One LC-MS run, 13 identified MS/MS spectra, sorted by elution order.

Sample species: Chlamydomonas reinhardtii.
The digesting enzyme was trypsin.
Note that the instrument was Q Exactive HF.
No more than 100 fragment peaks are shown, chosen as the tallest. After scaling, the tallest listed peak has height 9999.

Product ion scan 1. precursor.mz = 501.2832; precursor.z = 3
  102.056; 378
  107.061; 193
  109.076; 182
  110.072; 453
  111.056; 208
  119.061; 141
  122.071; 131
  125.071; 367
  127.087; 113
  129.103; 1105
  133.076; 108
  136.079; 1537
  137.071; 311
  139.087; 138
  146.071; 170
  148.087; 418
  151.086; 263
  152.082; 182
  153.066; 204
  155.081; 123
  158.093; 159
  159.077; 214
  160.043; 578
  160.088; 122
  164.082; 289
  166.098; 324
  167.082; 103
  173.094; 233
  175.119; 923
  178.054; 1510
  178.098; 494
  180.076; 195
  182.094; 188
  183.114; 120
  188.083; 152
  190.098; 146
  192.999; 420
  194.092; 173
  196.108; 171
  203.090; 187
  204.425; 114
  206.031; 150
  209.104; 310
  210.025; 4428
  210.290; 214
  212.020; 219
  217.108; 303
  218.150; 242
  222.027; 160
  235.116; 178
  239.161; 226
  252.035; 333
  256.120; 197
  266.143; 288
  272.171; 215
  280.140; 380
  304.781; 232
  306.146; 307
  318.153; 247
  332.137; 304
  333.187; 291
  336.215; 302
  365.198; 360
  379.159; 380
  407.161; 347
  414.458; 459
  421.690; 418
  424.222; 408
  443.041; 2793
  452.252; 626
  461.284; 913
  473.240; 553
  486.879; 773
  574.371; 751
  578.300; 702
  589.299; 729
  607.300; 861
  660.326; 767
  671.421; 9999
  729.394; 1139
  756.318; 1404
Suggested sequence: KTASSDQLPLKTGR 90%
Chemical formula: C63H112N20O22
Intensity explained: 28%
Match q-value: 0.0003
Annotation: 158.093 y1-17, 175.119 y1, 333.187 y3, 336.215 y6^2, 461.284 y4, 574.371 y5, 671.421 y6

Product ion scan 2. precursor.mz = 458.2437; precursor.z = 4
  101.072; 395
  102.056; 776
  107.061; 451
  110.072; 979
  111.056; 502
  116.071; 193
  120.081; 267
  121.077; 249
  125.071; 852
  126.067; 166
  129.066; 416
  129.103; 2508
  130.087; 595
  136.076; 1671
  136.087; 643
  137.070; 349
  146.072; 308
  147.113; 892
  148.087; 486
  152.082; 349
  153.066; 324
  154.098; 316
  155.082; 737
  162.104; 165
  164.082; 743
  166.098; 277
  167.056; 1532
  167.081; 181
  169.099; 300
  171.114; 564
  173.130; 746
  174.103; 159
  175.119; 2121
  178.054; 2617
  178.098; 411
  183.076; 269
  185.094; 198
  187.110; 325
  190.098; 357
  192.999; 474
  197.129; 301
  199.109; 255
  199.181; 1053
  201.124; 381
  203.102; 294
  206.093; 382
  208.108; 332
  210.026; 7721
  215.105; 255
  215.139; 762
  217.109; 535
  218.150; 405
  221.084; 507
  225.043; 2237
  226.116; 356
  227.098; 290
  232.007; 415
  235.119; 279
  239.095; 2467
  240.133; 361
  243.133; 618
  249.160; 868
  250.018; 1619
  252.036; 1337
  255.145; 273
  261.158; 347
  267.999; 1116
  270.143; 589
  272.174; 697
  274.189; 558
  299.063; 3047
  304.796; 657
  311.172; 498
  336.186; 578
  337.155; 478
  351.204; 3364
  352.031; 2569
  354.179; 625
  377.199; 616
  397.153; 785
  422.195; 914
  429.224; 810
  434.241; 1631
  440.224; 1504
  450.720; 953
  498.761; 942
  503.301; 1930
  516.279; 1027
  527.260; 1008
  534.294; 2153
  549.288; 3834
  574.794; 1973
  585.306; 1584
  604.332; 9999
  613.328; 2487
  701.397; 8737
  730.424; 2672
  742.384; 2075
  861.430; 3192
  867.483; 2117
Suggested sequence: KYIEAGATEHARELGGK 99%
Chemical formula: C79H128N24O26
Intensity explained: 21%
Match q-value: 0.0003
Annotation: 102.056 immonium E, 110.072 immonium H, 129.103 y1-18, 130.087 y1-17, 136.076 immonium Y, 147.113 y1, 187.110 y2-17, 261.158 y3, 434.241 y8^2, 498.761 y9^2, 516.279 b4-18, 534.294 b4, 549.288 y10^2, 613.328 y12^2, 730.424 y7, 867.483 y8

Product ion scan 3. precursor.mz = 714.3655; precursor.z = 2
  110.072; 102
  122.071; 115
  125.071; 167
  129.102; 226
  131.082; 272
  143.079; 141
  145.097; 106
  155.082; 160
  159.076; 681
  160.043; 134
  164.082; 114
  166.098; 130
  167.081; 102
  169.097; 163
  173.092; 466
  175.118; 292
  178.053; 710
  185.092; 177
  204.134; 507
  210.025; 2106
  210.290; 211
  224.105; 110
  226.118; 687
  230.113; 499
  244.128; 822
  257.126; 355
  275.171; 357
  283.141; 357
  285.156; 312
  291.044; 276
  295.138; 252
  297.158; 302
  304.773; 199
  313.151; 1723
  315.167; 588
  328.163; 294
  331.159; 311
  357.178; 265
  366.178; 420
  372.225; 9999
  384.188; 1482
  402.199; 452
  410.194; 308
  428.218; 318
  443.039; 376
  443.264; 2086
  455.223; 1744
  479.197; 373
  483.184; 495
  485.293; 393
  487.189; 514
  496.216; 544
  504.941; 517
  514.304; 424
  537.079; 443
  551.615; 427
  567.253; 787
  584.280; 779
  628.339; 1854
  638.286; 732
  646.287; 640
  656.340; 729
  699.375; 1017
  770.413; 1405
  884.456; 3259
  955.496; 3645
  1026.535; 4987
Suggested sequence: SAATAAANAANAAPAGK 99%
Chemical formula: C58H98N20O22
Intensity explained: 73%
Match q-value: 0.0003
Annotation: 129.102 y1-18, 131.082 a2, 145.097 internal AT-28, 155.082 internal AT-18, 159.076 b2, 169.097 internal AP, 173.092 internal AT, 204.134 y2, 226.118 internal PAG, 230.113 b3, 244.128 internal AAT, 257.126 internal AAN, 275.171 y3, 297.158 internal APAG, 313.151 b4-18, 315.167 internal AATA, 328.163 internal AAAN, 331.159 b4, 372.225 y4, 384.188 b5-18, 402.199 b5, 443.264 y5, 455.223 b6-18, 514.304 y6, 628.339 y7, 699.375 y8, 770.413 y9, 884.456 y10, 955.496 y11, 1026.535 y12

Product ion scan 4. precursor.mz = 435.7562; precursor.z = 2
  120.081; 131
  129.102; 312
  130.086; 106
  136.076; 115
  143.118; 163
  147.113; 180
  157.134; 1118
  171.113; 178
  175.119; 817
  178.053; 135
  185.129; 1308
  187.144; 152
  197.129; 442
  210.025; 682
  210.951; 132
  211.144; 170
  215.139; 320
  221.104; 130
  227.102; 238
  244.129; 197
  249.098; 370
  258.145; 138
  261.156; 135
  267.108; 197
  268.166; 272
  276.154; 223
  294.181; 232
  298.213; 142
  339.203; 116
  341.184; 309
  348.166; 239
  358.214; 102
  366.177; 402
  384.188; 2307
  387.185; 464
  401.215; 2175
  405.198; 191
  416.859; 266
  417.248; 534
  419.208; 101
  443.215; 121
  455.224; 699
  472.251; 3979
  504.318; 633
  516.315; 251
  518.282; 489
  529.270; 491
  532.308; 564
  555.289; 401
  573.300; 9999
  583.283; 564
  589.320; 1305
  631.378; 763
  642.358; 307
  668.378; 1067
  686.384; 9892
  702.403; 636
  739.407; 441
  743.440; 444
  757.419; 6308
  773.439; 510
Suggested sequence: LALTAPER 99%
Chemical formula: C38H67N11O12
Intensity explained: 75%
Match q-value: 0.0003
Annotation: 157.134 a2, 175.119 y1, 185.129 b2, 187.144 internal LT-28, 197.129 internal LT-18, 215.139 internal LT, 227.102 internal PE, 298.213 b3, 384.188 y3-17, 401.215 y3, 455.224 y4-17, 472.251 y4, 555.289 y5-18, 573.300 y5, 668.378 y6-18, 686.384 y6, 739.407 y7-18, 757.419 y7

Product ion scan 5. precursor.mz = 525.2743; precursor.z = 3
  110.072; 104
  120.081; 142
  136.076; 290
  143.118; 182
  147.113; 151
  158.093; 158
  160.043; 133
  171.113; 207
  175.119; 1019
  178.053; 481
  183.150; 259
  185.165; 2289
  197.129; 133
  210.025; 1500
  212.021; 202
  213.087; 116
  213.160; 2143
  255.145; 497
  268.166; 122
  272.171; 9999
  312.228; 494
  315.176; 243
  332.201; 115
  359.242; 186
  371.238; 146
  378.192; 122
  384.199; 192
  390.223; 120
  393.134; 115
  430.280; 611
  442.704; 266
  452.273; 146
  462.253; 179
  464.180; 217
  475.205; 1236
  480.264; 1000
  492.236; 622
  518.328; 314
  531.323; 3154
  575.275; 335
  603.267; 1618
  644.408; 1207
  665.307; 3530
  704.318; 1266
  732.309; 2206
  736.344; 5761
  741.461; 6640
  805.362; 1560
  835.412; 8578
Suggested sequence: RGTC[+57.0215]QETPLTAAIR 99%
Chemical formula: C64H112N22O22S
Intensity explained: 32%
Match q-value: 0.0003
Annotation: 158.093 b3^2, 175.119 y1, 315.176 b3, 359.242 y3, 371.238 y7^2, 430.280 y4, 475.205 b4, 531.323 y5, 575.275 a5, 603.267 b5, 644.408 y6, 704.318 a6, 732.309 b6, 741.461 y7

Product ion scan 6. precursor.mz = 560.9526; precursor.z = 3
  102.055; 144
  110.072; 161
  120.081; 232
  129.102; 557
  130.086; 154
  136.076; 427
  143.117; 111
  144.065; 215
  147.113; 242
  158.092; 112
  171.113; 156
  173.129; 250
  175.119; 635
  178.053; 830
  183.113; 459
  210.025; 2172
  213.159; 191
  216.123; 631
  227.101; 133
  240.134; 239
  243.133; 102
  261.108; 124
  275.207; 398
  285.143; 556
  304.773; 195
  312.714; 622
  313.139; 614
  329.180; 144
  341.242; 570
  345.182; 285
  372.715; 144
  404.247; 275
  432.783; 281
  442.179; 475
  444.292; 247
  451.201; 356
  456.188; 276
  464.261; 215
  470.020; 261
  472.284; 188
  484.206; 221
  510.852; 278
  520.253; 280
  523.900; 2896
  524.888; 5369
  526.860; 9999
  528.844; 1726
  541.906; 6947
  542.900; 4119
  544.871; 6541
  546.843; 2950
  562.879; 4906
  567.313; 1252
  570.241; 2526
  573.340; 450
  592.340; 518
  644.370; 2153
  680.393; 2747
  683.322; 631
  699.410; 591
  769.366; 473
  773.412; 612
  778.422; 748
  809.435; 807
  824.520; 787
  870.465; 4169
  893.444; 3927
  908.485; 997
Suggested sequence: NHFNGLQPEAEAVVR 90%
Chemical formula: C73H113N23O23
Intensity explained: 14%
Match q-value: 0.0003
Annotation: 102.055 immonium E, 110.072 immonium H, 120.081 immonium F, 158.092 y1-17, 175.119 y1, 444.292 y4, 570.241 b5, 573.340 y5, 644.370 y6, 683.322 b6, 773.412 y7, 870.465 y8

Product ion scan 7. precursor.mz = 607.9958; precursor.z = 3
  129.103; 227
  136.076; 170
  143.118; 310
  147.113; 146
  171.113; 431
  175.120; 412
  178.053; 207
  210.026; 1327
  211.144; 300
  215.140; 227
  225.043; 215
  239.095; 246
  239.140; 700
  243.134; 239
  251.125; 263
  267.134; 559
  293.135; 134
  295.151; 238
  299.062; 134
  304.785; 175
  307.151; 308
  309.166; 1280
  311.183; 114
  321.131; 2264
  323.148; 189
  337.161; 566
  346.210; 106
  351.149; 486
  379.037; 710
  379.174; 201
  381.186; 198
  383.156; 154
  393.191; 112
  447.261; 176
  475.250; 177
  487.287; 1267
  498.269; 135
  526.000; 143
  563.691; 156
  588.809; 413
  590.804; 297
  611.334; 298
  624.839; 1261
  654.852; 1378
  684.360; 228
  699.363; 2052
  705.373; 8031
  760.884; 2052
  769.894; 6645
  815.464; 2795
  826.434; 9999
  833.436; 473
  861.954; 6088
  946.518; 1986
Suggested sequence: VALETSSYRPITSLER 99%
Chemical formula: C79H132N22O27
Intensity explained: 66%
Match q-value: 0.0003
Annotation: 136.076 immonium Y, 143.118 a2, 171.113 b2, 175.120 y1, 211.144 internal PI, 215.140 internal IT, 243.134 internal LE, 611.334 y10^2, 654.852 y11^2, 705.373 y12^2, 760.884 y13-18^2, 769.894 y13^2, 815.464 y7, 826.434 y14^2, 861.954 y15^2

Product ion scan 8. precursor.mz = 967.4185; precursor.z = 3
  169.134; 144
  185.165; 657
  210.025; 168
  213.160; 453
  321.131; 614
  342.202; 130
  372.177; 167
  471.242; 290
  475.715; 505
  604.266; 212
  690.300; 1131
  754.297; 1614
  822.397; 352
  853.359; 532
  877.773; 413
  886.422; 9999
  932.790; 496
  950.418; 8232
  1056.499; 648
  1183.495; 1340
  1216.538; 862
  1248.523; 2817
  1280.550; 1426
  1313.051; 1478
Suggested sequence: VIEEFC[+57.0215]DQGDREAAC[+57.0215]GLPVSAM[+15.9949]C[+57.0215]NR 90%
Chemical formula: C116H186N36O43S4
Intensity explained: 72%
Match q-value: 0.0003
Annotation: 185.165 a2, 213.160 b2, 342.202 b3, 372.177 internal IEE, 471.242 b4, 475.715 y8^2, 690.300 y6-64, 754.297 y6, 853.359 y7, 886.422 y8-64, 950.418 y8, 1280.550 y11

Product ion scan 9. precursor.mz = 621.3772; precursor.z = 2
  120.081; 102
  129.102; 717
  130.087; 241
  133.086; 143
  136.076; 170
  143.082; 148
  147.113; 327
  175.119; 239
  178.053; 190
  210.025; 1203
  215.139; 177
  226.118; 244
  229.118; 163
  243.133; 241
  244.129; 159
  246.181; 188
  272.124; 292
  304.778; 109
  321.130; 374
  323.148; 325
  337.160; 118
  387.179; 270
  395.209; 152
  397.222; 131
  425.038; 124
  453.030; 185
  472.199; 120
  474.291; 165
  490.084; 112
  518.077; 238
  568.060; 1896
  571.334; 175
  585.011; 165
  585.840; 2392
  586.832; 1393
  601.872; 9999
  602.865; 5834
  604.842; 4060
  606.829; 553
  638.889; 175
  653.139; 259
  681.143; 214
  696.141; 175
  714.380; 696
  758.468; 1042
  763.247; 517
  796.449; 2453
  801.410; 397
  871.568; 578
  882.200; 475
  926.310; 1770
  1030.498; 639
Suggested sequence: AAEVLAEVLAKK 90%
Chemical formula: C56H100N14O17
Intensity explained: 6%
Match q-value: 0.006
Annotation: 129.102 y1-18, 130.087 y1-17, 143.082 b2, 147.113 y1, 244.129 a3, 272.124 b3, 871.568 y8

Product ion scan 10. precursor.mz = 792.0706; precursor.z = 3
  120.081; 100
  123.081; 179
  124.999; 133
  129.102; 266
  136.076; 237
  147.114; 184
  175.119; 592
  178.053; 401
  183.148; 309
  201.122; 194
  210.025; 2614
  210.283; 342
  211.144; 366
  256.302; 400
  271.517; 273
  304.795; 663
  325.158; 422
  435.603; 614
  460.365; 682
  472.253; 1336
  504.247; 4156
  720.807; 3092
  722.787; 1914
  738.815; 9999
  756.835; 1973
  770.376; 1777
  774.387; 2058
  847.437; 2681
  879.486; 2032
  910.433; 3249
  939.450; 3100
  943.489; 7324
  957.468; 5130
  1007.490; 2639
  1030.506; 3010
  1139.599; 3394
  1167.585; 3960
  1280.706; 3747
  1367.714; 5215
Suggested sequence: VLGREEDGTPILSPPVVM[+15.9949]SM[+15.9949]SK 90%
Chemical formula: C101H172N26O35S2
Intensity explained: 52%
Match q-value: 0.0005
Annotation: 129.102 y1-18, 147.114 y1, 504.247 y9^2, 910.433 y8, 939.450 b9-18, 943.489 y9-64, 957.468 b9, 1007.490 y9, 1139.599 a11, 1167.585 b11, 1280.706 b12, 1367.714 b13

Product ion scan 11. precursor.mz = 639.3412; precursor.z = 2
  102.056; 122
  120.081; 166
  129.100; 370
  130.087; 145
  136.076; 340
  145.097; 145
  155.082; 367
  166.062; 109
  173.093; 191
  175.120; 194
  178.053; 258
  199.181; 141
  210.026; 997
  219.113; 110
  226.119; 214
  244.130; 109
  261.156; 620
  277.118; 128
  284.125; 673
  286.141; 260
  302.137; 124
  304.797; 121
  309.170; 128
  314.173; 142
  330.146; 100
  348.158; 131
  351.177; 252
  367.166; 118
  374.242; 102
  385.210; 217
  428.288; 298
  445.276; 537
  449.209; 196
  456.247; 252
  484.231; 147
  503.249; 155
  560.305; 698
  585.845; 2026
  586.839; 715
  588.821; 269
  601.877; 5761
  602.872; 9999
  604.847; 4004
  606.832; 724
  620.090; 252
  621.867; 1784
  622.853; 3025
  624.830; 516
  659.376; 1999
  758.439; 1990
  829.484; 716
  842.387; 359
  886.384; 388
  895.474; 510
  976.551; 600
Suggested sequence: ATEFAVVDAINK 99%
Chemical formula: C57H92N14O19
Intensity explained: 23%
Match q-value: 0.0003
Annotation: 102.056 immonium E, 120.081 immonium F, 130.087 y1-17, 145.097 a2, 155.082 b2-18, 173.093 b2, 244.130 y2-17, 261.156 y2, 284.125 b3-18, 286.141 internal VDA, 302.137 b3, 314.173 internal VVD, 330.146 internal EFA-18, 348.158 internal EFA, 374.242 y3, 385.210 internal AVVD, 445.276 y4, 449.209 b4, 560.305 y5, 659.376 y6, 758.439 y7, 829.484 y8, 976.551 y9

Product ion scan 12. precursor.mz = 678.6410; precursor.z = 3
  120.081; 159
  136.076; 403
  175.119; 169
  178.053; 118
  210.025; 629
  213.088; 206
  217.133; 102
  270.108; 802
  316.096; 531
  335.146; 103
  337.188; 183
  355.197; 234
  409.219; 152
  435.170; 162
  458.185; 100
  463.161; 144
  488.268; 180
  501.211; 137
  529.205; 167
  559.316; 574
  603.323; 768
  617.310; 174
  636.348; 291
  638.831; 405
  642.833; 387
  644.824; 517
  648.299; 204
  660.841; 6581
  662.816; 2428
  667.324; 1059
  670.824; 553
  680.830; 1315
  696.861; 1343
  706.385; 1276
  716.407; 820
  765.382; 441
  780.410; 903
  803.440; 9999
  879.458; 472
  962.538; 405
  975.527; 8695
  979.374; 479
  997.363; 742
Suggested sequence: FEDHFSSM[+15.9949]YAPFAEAIR 90%
Chemical formula: C93H128N22O28S
Intensity explained: 32%
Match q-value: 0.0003
Annotation: 120.081 immonium F, 136.076 immonium Y, 175.119 y1, 501.211 a4, 529.205 b4, 559.316 y5, 670.824 y12-18^2, 706.385 y6, 803.440 y7, 979.374 b8-18, 997.363 b8

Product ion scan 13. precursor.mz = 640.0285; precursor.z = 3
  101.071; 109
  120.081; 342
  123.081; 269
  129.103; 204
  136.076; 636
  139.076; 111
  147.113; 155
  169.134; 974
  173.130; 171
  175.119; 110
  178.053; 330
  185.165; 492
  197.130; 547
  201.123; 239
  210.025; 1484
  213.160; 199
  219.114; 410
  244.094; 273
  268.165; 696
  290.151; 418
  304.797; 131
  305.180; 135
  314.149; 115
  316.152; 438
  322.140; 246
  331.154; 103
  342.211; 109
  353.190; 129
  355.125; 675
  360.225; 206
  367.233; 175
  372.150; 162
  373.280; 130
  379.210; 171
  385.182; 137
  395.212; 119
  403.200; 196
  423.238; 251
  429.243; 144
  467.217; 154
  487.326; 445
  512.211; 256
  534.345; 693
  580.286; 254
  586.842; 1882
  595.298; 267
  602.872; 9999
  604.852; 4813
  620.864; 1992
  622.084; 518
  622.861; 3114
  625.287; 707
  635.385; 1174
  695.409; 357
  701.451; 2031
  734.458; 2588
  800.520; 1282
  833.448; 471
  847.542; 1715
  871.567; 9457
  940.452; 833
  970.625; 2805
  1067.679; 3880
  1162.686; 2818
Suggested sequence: QDQASIISDLLVFKNVK 99%
Chemical formula: C86H144N22O27
Intensity explained: 16%
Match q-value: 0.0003
Annotation: 101.071 a1, 120.081 immonium F, 129.103 y1-18, 147.113 y1, 244.094 b2, 355.125 b3-17, 360.225 y3, 372.150 b3, 512.211 b5-18, 635.385 y5, 734.458 y6, 847.542 y7, 1162.686 y10
Likely interfering peptide: LVPVAVTLNLLK, charge 2, m/z 640.42; its peaks: 213.160 b2, 373.280 y3, 487.326 y4, 871.567 y8, 1067.679 y10